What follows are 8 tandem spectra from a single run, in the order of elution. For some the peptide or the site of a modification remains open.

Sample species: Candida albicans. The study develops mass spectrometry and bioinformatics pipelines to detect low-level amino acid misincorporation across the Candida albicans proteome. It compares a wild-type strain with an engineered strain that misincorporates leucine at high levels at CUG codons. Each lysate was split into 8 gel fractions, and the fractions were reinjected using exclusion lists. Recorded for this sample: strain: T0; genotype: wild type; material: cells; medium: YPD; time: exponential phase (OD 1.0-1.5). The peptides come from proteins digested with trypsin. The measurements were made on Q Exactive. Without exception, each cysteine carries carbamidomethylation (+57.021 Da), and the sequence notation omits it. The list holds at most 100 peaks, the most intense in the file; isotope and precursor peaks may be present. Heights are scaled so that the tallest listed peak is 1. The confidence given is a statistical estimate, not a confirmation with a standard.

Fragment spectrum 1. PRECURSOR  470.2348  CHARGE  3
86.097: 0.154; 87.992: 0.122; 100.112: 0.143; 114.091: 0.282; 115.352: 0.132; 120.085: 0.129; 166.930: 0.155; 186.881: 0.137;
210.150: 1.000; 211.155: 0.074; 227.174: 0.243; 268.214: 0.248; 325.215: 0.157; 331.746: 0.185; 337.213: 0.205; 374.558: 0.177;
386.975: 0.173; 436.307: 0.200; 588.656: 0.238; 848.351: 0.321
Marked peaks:
m/z 227.174: b2 +IL
m/z 86.097: immonium L/I
Candidate sequences:
1. ILPNFNPFGDFQ [about even, 60%]

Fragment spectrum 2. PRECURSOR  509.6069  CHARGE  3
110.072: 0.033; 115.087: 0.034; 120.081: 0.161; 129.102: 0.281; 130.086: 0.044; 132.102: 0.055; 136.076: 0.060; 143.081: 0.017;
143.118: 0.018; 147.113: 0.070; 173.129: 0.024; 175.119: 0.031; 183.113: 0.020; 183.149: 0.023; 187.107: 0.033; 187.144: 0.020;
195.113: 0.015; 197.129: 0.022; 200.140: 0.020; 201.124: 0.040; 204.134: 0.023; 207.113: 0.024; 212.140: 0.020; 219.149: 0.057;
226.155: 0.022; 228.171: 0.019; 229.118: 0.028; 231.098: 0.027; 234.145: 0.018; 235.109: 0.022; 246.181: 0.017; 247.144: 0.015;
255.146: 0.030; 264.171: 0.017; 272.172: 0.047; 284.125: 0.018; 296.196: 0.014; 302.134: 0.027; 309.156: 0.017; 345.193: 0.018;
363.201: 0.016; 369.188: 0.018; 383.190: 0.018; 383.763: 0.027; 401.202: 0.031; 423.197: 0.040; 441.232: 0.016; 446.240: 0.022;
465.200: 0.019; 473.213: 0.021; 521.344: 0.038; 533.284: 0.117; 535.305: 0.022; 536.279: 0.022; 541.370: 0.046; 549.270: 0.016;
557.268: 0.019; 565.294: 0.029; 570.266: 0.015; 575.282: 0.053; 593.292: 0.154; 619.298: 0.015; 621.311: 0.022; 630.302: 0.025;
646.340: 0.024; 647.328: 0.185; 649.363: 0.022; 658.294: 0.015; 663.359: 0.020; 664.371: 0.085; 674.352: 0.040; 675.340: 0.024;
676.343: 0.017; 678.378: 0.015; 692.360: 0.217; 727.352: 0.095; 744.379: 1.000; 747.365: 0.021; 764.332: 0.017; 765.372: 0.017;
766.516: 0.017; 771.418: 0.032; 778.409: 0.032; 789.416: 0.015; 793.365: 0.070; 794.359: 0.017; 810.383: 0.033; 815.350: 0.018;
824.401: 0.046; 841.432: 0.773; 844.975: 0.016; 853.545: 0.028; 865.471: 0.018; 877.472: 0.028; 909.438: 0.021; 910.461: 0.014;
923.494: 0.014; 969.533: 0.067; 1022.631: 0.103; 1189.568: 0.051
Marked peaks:
m/z 147.113: y1 +K
m/z 234.145: y2 +S
m/z 535.305: y5 +STI
m/z 663.359: y6 +Q
m/z 765.372: b7
m/z 383.190: b7^2
m/z 647.328: b12^2
m/z 129.102: y1-H2O
m/z 130.086: y1-NH3
m/z 646.340: y6-NH3
m/z 533.284: y10-H2O^2
m/z 747.365: b7-H2O
m/z 120.081: immonium F
Candidate sequences:
1. IKSDFSSVQSTISK [highly likely, 90%]
Calculated mass: 1525.7988 Da
Share of listed intensity explained: 18%
Protein match: PRA1 family protein (CAALFM_C106480CA, A0A1D8PDT9)

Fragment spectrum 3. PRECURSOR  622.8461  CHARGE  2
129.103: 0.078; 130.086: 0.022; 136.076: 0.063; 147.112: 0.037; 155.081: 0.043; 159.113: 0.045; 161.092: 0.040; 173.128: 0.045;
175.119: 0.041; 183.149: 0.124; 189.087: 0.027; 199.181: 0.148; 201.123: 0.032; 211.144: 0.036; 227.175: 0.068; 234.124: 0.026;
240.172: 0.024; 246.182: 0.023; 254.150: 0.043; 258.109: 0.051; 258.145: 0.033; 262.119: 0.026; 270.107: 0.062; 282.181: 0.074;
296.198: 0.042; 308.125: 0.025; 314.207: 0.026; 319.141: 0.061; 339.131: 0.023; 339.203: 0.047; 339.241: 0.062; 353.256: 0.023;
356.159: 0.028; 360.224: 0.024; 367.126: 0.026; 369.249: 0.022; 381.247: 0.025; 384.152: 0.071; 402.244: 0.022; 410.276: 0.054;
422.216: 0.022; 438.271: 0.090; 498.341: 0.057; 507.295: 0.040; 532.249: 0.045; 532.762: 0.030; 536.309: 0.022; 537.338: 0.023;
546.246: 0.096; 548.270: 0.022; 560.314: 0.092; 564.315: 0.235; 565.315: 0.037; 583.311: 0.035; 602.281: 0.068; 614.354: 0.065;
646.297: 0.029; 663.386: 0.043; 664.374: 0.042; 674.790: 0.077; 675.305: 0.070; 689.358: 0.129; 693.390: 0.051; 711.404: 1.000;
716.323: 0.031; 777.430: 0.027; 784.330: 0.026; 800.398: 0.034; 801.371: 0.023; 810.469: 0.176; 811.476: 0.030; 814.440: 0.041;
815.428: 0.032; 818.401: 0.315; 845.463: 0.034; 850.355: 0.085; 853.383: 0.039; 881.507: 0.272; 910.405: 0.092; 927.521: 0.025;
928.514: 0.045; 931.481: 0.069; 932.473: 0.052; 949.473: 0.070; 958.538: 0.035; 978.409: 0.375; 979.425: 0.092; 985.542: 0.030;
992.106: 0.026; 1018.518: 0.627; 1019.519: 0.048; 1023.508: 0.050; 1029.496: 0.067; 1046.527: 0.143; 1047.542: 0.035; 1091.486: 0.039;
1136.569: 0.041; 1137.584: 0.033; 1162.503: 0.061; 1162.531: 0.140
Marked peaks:
m/z 175.119: y1 +R
m/z 402.244: y3 +IN
m/z 560.314: y5 +SA
m/z 689.358: y6 +E
m/z 818.401: y7 +E
m/z 931.481: y8 +I
m/z 1018.518: y9 +S
m/z 227.175: b2 +IL
m/z 314.207: b3 +S
m/z 800.398: y7-H2O
m/z 801.371: y7-NH3
m/z 296.198: b3-H2O
m/z 199.181: a2
m/z 1019.519: y9 isotope
Candidate sequences:
1. ILSIEESAINR [almost certain, 99%]
Calculated mass: 1243.6772 Da
Share of listed intensity explained: 22%
Protein match: J domain-containing protein (CAALFM_CR01560WA, Q5A9C3)

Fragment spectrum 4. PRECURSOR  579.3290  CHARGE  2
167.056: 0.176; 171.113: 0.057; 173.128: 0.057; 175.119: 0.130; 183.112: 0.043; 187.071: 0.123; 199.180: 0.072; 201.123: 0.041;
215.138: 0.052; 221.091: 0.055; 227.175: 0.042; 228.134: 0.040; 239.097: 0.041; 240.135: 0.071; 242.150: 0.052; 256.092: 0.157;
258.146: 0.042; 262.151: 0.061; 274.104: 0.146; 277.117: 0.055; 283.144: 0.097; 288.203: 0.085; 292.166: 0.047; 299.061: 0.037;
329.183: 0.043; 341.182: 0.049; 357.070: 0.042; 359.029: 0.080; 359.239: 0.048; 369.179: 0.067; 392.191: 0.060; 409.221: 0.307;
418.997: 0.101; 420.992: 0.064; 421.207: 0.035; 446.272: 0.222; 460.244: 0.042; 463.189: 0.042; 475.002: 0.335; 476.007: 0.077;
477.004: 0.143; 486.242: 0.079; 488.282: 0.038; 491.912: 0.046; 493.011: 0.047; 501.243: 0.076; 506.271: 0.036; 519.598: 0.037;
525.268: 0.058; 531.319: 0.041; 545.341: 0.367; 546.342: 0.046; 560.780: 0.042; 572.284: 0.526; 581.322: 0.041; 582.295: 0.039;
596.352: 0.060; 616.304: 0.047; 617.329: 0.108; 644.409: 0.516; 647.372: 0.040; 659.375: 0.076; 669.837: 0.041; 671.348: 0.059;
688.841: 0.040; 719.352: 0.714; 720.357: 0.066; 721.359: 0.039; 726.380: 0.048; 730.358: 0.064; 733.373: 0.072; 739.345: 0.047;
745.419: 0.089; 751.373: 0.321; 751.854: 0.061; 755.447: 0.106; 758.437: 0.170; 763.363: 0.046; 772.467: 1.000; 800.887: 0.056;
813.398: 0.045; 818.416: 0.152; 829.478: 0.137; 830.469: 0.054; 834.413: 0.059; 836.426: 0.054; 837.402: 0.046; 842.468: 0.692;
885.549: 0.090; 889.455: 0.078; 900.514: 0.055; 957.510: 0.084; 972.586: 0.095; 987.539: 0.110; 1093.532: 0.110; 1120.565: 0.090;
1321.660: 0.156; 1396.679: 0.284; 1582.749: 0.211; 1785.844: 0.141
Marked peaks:
m/z 531.319: y5
m/z 659.375: y6 +Q
m/z 758.437: y7 +V
m/z 829.478: y8 +A
m/z 900.514: y9 +A
m/z 987.539: y10 +S
m/z 171.113: b2 +GL
m/z 258.146: b3 +S
m/z 329.183: b4 +A
m/z 240.135: b3-H2O
Candidate sequences:
1. GLSAAVQAEALK [highly likely, 90%]
Calculated mass: 1156.6452 Da
Share of listed intensity explained: 7%
Protein match: Small ribosomal subunit protein uS3 (RPS3, A0A1D8PSV5)

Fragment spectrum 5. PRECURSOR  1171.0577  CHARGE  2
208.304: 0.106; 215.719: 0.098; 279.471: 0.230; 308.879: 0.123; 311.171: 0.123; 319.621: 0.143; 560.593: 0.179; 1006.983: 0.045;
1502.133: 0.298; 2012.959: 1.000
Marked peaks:
m/z 2012.959: y22
m/z 1006.983: y22^2
m/z 311.171: b3-H2O
Candidate sequences:
1. ITNPPNCGGDGGDGGGGGISEVLIK [about even, 60%]

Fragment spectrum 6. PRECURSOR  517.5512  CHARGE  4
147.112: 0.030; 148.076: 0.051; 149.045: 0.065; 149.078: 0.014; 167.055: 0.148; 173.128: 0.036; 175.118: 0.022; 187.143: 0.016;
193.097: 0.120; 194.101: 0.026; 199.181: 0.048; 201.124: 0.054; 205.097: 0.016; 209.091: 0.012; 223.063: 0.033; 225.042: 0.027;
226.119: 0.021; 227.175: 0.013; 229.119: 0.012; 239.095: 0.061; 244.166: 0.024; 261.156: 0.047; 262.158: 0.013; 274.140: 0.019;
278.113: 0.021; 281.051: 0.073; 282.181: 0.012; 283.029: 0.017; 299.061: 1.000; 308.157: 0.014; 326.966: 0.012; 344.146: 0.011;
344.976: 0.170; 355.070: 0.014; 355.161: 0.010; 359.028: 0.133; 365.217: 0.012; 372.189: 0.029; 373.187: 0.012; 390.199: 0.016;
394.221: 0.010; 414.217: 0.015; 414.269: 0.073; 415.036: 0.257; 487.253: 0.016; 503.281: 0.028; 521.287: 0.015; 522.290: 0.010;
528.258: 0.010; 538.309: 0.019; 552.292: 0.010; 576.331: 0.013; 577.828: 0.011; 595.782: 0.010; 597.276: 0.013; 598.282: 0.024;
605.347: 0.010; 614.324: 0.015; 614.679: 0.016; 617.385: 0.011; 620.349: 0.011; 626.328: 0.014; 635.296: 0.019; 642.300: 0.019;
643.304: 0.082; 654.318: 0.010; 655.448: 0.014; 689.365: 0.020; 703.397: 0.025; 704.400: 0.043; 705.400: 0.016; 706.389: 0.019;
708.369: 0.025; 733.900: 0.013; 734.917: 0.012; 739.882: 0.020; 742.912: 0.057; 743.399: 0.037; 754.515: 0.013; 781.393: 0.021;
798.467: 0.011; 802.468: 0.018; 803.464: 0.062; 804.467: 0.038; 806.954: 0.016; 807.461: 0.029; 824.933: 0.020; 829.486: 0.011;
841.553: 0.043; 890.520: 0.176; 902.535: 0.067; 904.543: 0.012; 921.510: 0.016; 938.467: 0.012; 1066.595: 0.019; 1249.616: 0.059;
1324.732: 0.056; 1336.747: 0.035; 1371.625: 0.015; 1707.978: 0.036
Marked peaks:
m/z 147.112: y1 +K
m/z 414.269: y4 +PGI
m/z 655.448: y6 +LK
m/z 754.515: y7 +V
m/z 841.553: y8 +S
m/z 742.912: y13^2
m/z 806.954: y14^2 +K
m/z 538.309: y14^3
m/z 227.175: b2 +LI
m/z 733.900: y13-H2O^2
m/z 1707.978: y15-H2O
m/z 199.181: a2
m/z 807.461: y14^2 isotope
Candidate sequences:
1. LIDIKDDLYHSVLKPGIK [highly likely, 90%]
Calculated mass: 2066.1776 Da
Share of listed intensity explained: 9%
Protein match: Ribosome assembly protein 4 (CAALFM_C405010WA, A0A1D8PM77)

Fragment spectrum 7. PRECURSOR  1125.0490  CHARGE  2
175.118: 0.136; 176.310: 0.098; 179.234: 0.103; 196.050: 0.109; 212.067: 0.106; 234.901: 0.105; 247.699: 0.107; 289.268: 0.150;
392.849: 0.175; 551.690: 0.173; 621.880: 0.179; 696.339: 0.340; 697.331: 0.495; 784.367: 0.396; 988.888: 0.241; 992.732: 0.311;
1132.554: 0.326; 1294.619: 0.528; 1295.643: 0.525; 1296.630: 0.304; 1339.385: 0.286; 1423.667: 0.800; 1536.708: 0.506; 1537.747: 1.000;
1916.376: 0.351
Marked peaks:
m/z 175.118: y1 +R
m/z 697.331: y5
m/z 784.367: y6 +S
m/z 1294.619: y10
m/z 1423.667: y11 +E
m/z 1536.708: y12 +L
m/z 696.339: b7-NH3
Candidate sequences:
1. GLNTNNVLEYFSLSPFYDR [highly likely, 90%]
Calculated mass: 2248.0800 Da
Share of listed intensity explained: 41%
Protein match: Mediator of RNA polymerase II transcription subunit 6 (MED6, Q5A2Z1)

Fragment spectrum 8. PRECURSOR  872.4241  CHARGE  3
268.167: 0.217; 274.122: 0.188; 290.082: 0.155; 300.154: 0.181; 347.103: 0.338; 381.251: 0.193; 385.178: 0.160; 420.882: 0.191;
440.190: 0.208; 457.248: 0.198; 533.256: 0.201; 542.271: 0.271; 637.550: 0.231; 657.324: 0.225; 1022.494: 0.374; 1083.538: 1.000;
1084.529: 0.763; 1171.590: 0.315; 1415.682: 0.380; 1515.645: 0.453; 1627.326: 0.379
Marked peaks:
m/z 457.248: y3 +YFK
m/z 657.324: y5 +EA
m/z 1083.538: y9
m/z 542.271: y9^2
m/z 1171.590: y21^2
m/z 274.122: b2 +LC
m/z 268.167: internal GLP
m/z 290.082: internal CE
m/z 300.154: internal EGL
m/z 347.103: internal CEG
m/z 381.251: internal LPGL
Candidate sequences:
1. LCEGLPGLLFTDESPETVEAYFK [about even, 60%]